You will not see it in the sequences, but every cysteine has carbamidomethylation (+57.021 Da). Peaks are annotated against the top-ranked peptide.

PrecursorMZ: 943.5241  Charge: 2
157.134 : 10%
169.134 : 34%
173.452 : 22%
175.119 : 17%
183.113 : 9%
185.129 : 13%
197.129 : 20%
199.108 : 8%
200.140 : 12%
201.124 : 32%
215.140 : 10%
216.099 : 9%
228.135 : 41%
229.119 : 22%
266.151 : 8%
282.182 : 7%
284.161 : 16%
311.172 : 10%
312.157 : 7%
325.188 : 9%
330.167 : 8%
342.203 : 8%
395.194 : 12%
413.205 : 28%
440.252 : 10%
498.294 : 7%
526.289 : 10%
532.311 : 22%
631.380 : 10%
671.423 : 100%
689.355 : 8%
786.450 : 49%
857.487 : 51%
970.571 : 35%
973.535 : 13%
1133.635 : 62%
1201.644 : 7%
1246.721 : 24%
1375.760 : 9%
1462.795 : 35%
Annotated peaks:
ion	m/z
y1 +R	175.119
y6	671.423
y7 +N[+0.9840]	786.450
y8 +A	857.487
y9 +L	970.571
y10 +Y	1133.635
y11 +I	1246.721
y12 +E	1375.760
y13 +S	1462.795
b2 +LN	228.135
b3 +P	325.188
a2	200.140
int LA-CO	157.134
int PV-CO	169.134
int LA	185.129
int PV	197.129
int PVS-H2O	266.151
int PVS	284.161
int NPV	311.172
int SEI-H2O	312.157
int SEI	330.167
int PVSE	413.205
int PVSEI	526.289
int PVSEIY	689.355
Peptide call: LNPVSEIYLAN[+0.9840]GQLVVR
ID confidence: near certain, 99%
Modifications: deamidation on N11 | Monoisotopic mass: 1885.0309 Da | Precursor error: +1.4 ppm | Bond coverage: 11 of 16 | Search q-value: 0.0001 | Organism: Fusobacterium nucleatum | Neutral mass: 1885.034 Da

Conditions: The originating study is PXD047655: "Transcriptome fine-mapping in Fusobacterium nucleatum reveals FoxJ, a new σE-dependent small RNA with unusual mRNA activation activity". Source organism: Fusobacterium nucleatum subsp. nucleatum ATCC 23726. Conditions of this sample: strain: ATCC 23726; material: cells; genome: NZ_CP028109.1. Protein cleavage by trypsin. MS2 spectra: HCD, acquired on Orbitrap Fusion.